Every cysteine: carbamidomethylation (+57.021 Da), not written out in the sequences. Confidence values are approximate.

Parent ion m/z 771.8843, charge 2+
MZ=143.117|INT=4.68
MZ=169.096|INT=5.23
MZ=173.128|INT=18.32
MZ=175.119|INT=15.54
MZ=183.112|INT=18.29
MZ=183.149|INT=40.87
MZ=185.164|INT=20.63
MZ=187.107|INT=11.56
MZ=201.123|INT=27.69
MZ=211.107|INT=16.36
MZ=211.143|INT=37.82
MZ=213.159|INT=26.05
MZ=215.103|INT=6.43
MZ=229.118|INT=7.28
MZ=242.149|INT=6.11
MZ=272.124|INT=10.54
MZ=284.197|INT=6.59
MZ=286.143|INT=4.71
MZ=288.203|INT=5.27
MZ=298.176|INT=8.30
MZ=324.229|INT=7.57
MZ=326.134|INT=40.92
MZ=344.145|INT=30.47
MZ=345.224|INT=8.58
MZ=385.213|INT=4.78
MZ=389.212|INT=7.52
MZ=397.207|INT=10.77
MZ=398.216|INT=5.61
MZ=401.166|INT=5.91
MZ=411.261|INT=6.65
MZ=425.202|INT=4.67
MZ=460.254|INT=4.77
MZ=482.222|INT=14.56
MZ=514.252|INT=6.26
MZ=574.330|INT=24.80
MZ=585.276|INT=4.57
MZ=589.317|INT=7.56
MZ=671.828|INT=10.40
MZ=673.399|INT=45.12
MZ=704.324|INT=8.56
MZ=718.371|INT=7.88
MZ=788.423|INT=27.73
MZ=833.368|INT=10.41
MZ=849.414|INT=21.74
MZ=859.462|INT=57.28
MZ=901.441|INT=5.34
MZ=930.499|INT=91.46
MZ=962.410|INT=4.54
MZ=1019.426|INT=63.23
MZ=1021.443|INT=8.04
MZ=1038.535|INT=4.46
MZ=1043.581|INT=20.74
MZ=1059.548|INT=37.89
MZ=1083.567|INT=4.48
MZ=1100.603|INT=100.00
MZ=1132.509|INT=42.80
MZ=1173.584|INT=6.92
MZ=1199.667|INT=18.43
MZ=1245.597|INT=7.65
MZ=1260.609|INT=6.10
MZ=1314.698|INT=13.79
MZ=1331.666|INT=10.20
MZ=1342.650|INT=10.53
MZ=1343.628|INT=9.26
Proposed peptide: SLPLLGEEDEDVAR, almost certain, 99%
Modified residues: none
Calculated monoisotopic mass: 1541.7573 Da
Error: -2.1 ppm
Share of listed intensity explained: 24%
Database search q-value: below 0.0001
Order taken from the database: S1-L2, D9-E10, V12-A13
Identified fragments:
MZ=143.117|INT=4.68 (?)
MZ=169.096|INT=5.23 (?)
MZ=173.128|INT=18.32 (a2)
MZ=175.119|INT=15.54 (y1)
MZ=183.112|INT=18.29 (b2-H2O)
MZ=183.149|INT=40.87 (?)
MZ=185.164|INT=20.63 (?)
MZ=187.107|INT=11.56 (?)
MZ=201.123|INT=27.69 (b2)
MZ=211.107|INT=16.36 (?)
MZ=211.143|INT=37.82 (?)
MZ=213.159|INT=26.05 (?)
MZ=215.103|INT=6.43 (?)
MZ=229.118|INT=7.28 (?)
MZ=242.149|INT=6.11 (?)
MZ=272.124|INT=10.54 (?)
MZ=284.197|INT=6.59 (internal LLG)
MZ=286.143|INT=4.71 (?)
MZ=288.203|INT=5.27 (?)
MZ=298.176|INT=8.30 (b3)
MZ=324.229|INT=7.57 (internal LPL)
MZ=326.134|INT=40.92 (?)
MZ=344.145|INT=30.47 (?)
MZ=345.224|INT=8.58 (y3)
MZ=385.213|INT=4.78 (?)
MZ=389.212|INT=7.52 (?)
MZ=397.207|INT=10.77 (?)
MZ=398.216|INT=5.61 (?)
MZ=401.166|INT=5.91 (?)
MZ=411.261|INT=6.65 (b4)
MZ=425.202|INT=4.67 (?)
MZ=460.254|INT=4.77 (y4)
MZ=482.222|INT=14.56 (?)
MZ=514.252|INT=6.26 (?)
MZ=574.330|INT=24.80 (?)
MZ=585.276|INT=4.57 (?)
MZ=589.317|INT=7.56 (?)
MZ=671.828|INT=10.40 (y12^2)
MZ=673.399|INT=45.12 (?)
MZ=704.324|INT=8.56 (y6)
MZ=718.371|INT=7.88 (?)
MZ=788.423|INT=27.73 (?)
MZ=833.368|INT=10.41 (y7)
MZ=849.414|INT=21.74 (?)
MZ=859.462|INT=57.28 (?)
MZ=901.441|INT=5.34 (?)
MZ=930.499|INT=91.46 (?)
MZ=962.410|INT=4.54 (y8)
MZ=1019.426|INT=63.23 (y9)
MZ=1021.443|INT=8.04 (?)
MZ=1038.535|INT=4.46 (?)
MZ=1043.581|INT=20.74 (?)
MZ=1059.548|INT=37.89 (?)
MZ=1083.567|INT=4.48 (?)
MZ=1100.603|INT=100.00 (?)
MZ=1132.509|INT=42.80 (y10)
MZ=1173.584|INT=6.92 (?)
MZ=1199.667|INT=18.43 (?)
MZ=1245.597|INT=7.65 (y11)
MZ=1260.609|INT=6.10 (?)
MZ=1314.698|INT=13.79 (?)
MZ=1331.666|INT=10.20 (?)
MZ=1342.650|INT=10.53 (y12)
MZ=1343.628|INT=9.26 (?)
Likely co-fragmented peptide: EVDVGLAADVGTLQR, charge 2, m/z 771.91; its peaks: 229.118 -> b2; 344.145 -> b3; 574.330 -> y5; 673.399 -> y6; 788.423 -> y7; 859.462 -> y8; 930.499 -> y9; 1043.581 -> y10; 1100.603 -> y11; 1199.667 -> y12; 1314.698 -> y13

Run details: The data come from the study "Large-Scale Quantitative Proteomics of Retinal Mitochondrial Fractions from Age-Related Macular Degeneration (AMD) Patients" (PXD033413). The origin of the sample is Homo sapiens. The sample: material: retinal pigment epithelium, organelle-enriched fraction; clinical group: no AMD (Minnesota Grading System stage 1). The proteins underwent trypsin digestion. Acquisition instrument: Orbitrap Fusion Lumos.